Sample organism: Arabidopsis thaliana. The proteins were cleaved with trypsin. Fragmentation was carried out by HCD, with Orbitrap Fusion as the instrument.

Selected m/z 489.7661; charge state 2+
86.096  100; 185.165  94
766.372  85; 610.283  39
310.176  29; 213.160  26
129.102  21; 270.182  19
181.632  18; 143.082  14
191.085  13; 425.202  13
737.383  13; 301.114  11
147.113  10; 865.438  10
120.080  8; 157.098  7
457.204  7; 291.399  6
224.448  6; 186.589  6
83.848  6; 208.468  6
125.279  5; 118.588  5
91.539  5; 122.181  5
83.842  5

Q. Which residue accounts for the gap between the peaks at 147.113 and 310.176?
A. For a gap of 163.063, the match is tyrosine (Y), with residue mass 163.063.

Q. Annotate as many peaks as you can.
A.
y1: 147.113
y2: 310.176
y3: 425.202
y6: 610.283
y8: 766.372
y9: 865.438
b2: 213.160
b3: 270.182
y1-H2O: 129.102
a2: 185.165
int. VG: 157.098
int. GGAD: 301.114
Imm-L/I: 86.096

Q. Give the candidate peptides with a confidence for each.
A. IVGVGGADYK - very strong